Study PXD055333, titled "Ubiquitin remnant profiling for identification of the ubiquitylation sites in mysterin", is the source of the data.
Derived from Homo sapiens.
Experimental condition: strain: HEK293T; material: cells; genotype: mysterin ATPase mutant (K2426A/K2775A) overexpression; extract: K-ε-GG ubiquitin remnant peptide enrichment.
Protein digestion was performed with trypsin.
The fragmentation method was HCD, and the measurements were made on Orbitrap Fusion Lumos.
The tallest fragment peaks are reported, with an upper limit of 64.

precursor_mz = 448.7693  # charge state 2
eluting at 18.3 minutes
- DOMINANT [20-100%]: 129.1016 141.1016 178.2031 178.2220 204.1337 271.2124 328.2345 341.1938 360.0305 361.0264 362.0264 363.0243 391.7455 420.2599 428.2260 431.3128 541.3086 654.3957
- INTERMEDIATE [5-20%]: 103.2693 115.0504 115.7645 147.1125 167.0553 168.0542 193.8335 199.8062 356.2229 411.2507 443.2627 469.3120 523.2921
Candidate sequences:
1. K[+114.0429]LLSHGK - 99%
Modifications: a diglycine remnant of ubiquitin on K1 | Error: +0.1 ppm | Cleavages seen: 6 of 6 | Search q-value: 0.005 | Measured neutral mass: 895.524 Da | Stretches of unproven order: none
What each peak is: y1-H2O at 129.10 | y1 at 147.11 | y2 at 204.13 | a2 at 328.23 | y3 at 341.19 | b2 at 356.22 | y4 at 428.23 | b3 at 469.31 | y5-H2O at 523.29 | y5 at 541.31 | y6 at 654.40